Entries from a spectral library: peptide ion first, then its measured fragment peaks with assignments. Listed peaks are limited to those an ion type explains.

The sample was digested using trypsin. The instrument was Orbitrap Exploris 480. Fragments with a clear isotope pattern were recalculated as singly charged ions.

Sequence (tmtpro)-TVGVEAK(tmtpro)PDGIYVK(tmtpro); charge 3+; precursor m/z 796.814
305.213	28	tag ion
378.266	5	a1
406.260	29	b1
451.318	51	y1
487.319	4	b2-H2O
505.330	17	b2
546.254	4	PDGIY internal
550.386	24	y2
562.349	14	b3
633.419	6	a4
661.418	20	b4
713.449	39	y3
790.460	33	b5
861.496	22	b6
883.553	51	y5
998.580	5	y6
1095.632	94	y7
1293.796	80	b7
1505.875	54	b9
1527.932	9	y8
1562.895	16	b10
1675.979	18	b11
1839.036	18	b12
1884.100	11	y12
1938.111	11	b13
1983.167	7	y13
2388.422	100	precursor
Confidence: firm, 99%